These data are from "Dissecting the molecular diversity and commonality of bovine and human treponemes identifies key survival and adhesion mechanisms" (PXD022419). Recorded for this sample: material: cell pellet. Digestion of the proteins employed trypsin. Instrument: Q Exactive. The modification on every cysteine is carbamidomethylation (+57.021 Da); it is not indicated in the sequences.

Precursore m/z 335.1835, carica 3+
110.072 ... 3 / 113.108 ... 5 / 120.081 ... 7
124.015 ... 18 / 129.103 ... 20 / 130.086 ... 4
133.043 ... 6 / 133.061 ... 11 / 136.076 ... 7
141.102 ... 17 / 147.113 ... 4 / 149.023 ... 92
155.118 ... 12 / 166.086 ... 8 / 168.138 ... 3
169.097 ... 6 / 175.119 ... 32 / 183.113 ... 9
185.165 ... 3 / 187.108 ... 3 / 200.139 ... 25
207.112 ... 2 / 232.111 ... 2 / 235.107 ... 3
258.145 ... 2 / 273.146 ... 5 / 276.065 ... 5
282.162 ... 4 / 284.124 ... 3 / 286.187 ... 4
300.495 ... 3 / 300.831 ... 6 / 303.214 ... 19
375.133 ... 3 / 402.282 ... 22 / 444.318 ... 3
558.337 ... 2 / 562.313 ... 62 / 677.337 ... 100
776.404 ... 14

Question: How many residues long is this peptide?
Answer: 8 amino acid residues.

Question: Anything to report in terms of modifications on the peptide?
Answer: No, none.

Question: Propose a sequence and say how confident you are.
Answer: NIVDCVKR
Conf.: very strong

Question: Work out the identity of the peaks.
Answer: imm C(cam) (133.04), y1+ (175.12), a2+ (200.14), y4-NH3++ (273.15), internal DC (276.07), y2-NH3+ (286.19), y2+ (303.21), internal VDC (375.13), y3+ (402.28), y4+ (562.31), y5+ (677.34), y6+ (776.40)

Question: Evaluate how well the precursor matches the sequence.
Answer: The m/z calculates to 335.1833, so the error is +0.6 ppm.

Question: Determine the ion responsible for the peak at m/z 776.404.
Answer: Ion y6+ is the peak at m/z 776.404: the last 6 residues (VDCVKR), charge 1+.